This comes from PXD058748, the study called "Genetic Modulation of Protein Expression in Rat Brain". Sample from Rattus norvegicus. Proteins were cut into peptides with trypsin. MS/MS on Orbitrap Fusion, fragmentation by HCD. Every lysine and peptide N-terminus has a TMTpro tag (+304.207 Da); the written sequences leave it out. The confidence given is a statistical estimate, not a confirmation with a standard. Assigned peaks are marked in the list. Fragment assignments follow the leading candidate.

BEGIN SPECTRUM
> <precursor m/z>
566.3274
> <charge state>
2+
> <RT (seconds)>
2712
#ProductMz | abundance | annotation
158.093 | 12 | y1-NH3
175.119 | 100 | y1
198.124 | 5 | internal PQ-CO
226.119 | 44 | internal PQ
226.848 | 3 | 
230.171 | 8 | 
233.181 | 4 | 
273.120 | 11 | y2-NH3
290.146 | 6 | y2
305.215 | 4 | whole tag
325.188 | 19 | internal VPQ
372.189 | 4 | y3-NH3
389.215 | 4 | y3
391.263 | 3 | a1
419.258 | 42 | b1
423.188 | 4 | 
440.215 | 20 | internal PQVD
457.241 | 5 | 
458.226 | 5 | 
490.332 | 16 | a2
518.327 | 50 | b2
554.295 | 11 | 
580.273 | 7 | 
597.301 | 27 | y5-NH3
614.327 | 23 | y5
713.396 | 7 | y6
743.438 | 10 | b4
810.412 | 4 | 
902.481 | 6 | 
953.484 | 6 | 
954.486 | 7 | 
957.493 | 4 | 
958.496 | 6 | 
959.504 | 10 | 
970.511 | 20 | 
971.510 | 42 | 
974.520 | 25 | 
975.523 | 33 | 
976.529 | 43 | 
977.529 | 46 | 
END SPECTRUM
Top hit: NVPQVDR
ID confidence: highly likely, 95%
Could also be: none in contention
Chemical formula: C42[13C]7H83N13[15N]2O15
Calculated mass: 1130.6369 Da
Precursor mass error: +3.0 ppm
Bond coverage: 5 of 6
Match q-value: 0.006
From protein: Ubiquitin carboxyl-terminal hydrolase 8 (Usp8, D3ZN39)
Taxon: Rattus norvegicus
Neutral mass: 1130.640 Da